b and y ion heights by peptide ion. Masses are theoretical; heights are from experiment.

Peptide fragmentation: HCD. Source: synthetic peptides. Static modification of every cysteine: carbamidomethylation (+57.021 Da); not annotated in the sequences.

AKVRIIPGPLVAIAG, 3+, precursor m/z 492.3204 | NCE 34
147.08 452 y2
200.14 14 b2
260.16 19 y3
284.70 2 b5++
299.21 3 b3
341.24 20 b6++
389.77 34 b7++
418.28 107 b8++
455.31 15 b4
466.81 593 b9++
523.35 999 b10++
568.39 24 b5
572.88 540 b11++
608.40 266 b12++
664.94 9 b13++
681.48 173 b6
778.53 9 b7
835.55 141 b8
932.60 4 b9
1045.69 124 b10
1144.76 8 b11
1215.79 48 b12

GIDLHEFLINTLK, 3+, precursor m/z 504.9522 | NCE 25
147.11 14 y1
171.11 86 b2
260.20 8 y2
286.14 9 b3
294.69 12 y5++
361.24 15 y3
475.29 67 y4
557.82 119 y9++
588.37 79 y5
614.36 78 y10++
671.87 999 y11++
701.46 35 y6
812.39 47 b7
848.52 29 y7
925.48 30 b8
977.57 41 y8

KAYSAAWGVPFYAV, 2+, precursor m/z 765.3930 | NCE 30
118.09 85 y1
189.12 252 y2
352.19 158 y3
363.20 25 b3
418.21 31 b8++
467.74 59 b9++
499.26 16 y4
516.27 112 b10++
521.27 32 b5
592.31 131 b6
596.31 482 y5
671.33 21 b12++
778.39 144 b7
835.41 159 b8
934.48 999 b9
1178.60 355 b11
1341.66 67 b12

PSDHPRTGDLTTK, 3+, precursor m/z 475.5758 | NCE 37
147.11 839 y1
248.16 433 y2
482.22 654 b9++
494.77 235 y9++
538.76 209 b10++
563.30 373 y10++
589.28 285 b11++
664.33 999 y12++
988.54 353 y9

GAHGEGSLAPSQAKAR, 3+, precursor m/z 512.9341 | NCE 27
266.12 123 b3
355.17 102 b8++
379.22 999 y7++
390.69 77 b9++
414.74 90 y8++
445.29 108 y4
452.19 52 b5
573.35 113 y5
596.24 143 b7
636.34 270 y13++
660.38 137 y6
709.33 266 b8
757.43 717 y7
780.36 436 b9

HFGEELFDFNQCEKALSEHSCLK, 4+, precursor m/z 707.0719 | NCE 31
147.11 226 y1
260.20 63 y2
285.13 316 b2
322.66 137 y5++
357.17 52 b6++
420.23 85 y3
430.70 84 y7++
430.70 84 b7++
471.20 148 b4
488.21 52 b8++
507.26 202 y4
522.76 46 y9++
568.60 50 y14+++
600.24 654 b5
617.62 109 y15+++
644.32 197 y5
713.33 999 b6
731.34 326 y12++
795.37 162 y13++
852.40 426 y14++
860.39 424 y7
860.39 424 b7
925.93 245 y15++
926.90 170 b15++
973.48 116 y8
975.42 613 b8
983.44 410 y16++
983.44 410 b16++
1044.51 107 y9
1056.98 205 y17++
1122.49 91 b9

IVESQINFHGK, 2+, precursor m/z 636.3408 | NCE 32
147.11 95 y1
204.13 198 y2
213.16 663 b2
341.19 333 y3
342.20 149 b3
465.74 151 y8++
488.26 171 y4
530.26 192 y9++
557.29 75 b5
563.29 86 b10++
579.80 273 y10++
602.30 393 y5
715.39 351 y6
843.45 142 y7
930.48 678 y8
931.49 251 b8
1059.52 999 y9
1158.59 146 y10

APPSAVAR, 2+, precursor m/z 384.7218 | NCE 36
169.10 181 b2
175.12 999 y1
300.68 108 y6++
416.26 127 y4
503.29 165 y5
600.35 825 y6

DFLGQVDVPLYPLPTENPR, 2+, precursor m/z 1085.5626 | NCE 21
175.12 9 y1
263.10 25 b2
272.17 71 y2
376.19 42 b3
386.21 45 y3
433.21 21 b4
515.26 17 y4
561.27 88 b5
660.34 152 b6
713.36 213 y6
775.36 172 b7
826.44 19 y7
869.46 15 y15++
874.43 650 b8
897.97 44 y16++
923.49 517 y8
954.51 34 y17++
1084.57 65 b10
1086.56 999 y9
1247.63 178 b11
1296.69 956 y11
1395.76 59 y12
1457.77 41 b13
1510.79 137 y13
1609.86 42 y14

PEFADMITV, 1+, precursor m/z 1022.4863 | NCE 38
227.10 999 b2
374.17 522 b3
445.21 152 b4
560.24 502 b5

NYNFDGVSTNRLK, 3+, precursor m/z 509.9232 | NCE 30
147.11 272 y1
260.20 108 y2
278.11 301 b2
316.20 71 y5++
359.71 261 y6++
392.16 26 b3
409.25 45 y7++
437.76 677 y8++
495.27 382 y9++
530.34 118 y4
568.81 679 y10++
625.83 999 y11++
707.36 261 y12++
711.27 30 b6
718.42 842 y6
817.49 64 y7
874.51 314 y8
989.54 247 y9
1136.61 42 y10

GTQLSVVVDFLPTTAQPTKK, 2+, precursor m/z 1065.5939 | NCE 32
147.11 70 y1
287.14 199 b3
400.22 147 b4
473.31 424 y4
487.25 125 b5
586.32 145 b6
672.40 50 y6
685.39 114 b7
784.46 65 b8
971.55 999 y9
1084.64 256 y10
1231.70 232 y11
1346.73 535 y12
1445.80 613 y13
1544.87 492 y14
1643.94 135 y15
1730.97 142 y16

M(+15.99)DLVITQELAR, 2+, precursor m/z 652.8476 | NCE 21
175.12 46 y1
246.16 64 y2
263.07 264 b2
359.24 38 y3
376.15 551 b3
475.22 577 b4
488.28 65 y4
521.82 15 y9++
588.31 207 b5
616.34 113 y5
689.35 39 b6
717.39 500 y6
817.41 21 b7
830.47 999 y7
929.54 539 y8
946.46 31 b8
1042.63 120 y9
1059.54 40 b9
1130.58 29 b10
1157.65 31 y10

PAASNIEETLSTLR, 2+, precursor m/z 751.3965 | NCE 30
169.10 595 b2
175.12 222 y1
240.13 534 b3
327.17 207 b4
389.25 44 y3
441.21 229 b5
476.28 188 y4
554.29 222 b6
589.37 87 y5
683.34 63 b7
690.41 170 y6
812.38 94 b8
819.46 309 y7
948.50 999 y8
1061.58 328 y9
1175.63 253 y10
1262.66 305 y11
1333.70 340 y12
1404.73 142 y13